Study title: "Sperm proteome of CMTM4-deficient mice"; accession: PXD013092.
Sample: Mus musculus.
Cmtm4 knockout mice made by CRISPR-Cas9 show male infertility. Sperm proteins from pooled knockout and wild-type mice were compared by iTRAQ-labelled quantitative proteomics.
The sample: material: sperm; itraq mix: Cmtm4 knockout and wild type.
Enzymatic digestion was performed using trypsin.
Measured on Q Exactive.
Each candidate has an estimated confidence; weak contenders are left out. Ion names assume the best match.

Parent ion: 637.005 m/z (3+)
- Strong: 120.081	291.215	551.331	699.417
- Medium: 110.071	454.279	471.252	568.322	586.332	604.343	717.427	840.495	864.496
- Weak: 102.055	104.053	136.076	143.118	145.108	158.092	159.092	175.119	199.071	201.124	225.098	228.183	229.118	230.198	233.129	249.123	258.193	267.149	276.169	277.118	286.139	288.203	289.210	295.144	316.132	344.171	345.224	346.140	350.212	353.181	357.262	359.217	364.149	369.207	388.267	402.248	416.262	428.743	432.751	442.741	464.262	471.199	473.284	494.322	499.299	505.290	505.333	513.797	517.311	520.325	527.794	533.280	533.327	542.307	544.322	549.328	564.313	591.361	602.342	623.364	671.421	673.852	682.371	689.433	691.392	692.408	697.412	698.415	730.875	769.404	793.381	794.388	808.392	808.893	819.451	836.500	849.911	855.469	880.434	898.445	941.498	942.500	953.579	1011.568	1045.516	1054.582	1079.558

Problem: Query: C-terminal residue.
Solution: Lysine, K.

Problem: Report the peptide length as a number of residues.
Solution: 14 residues.

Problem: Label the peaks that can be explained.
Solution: 291.215 = y1 +K[iTRAQ4plex] | 454.279 = y2 +Y | 551.331 = y3 +P | 276.169 = y3^2 | 682.371 = y4 +M | 769.404 = y5 +S | 898.445 = y6 +E | 1045.516 = y7 +F | 258.193 = b1 +[iTRAQ4plex]-I | 345.224 = b2 +S | 416.262 = b3 +A | 517.311 = b4 +T | 604.343 = b5 +S | 717.427 = b6 +I | 864.496 = b7 +F | 1011.568 = b8 +F | 880.434 = y6-H2O | 499.299 = b4-H2O | 586.332 = b5-H2O | 699.417 = b6-H2O | 230.198 = a1 | 388.267 = a3 | 689.433 = a6 | 836.500 = a7 | 201.124 = internal-SI | 249.123 = internal-FE-CO | 267.149 = internal-FF-CO | 277.118 = internal-FE | 295.144 = internal-FF | 316.132 = internal-SMP | 346.140 = internal-FES-H2O | 364.149 = internal-FES | 102.055 = immonium E | 104.053 = immonium M | 120.081 = immonium F | 136.076 = immonium Y | 145.108 = cleaved tag

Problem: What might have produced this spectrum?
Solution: [iTRAQ4plex]-ISATSIFFESMPYK[iTRAQ4plex] (very strong, 99%)

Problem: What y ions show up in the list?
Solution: y1, y2, y3, y4, y5, y6 and y7.

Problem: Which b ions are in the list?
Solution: b1, b2, b3, b4, b5, b6, b7 and b8.

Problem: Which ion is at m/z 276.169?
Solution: The ion y3^2 accounts for m/z 276.169: the last 3 residues (PYK), charge 2+.

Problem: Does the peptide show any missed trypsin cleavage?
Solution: No missed sites.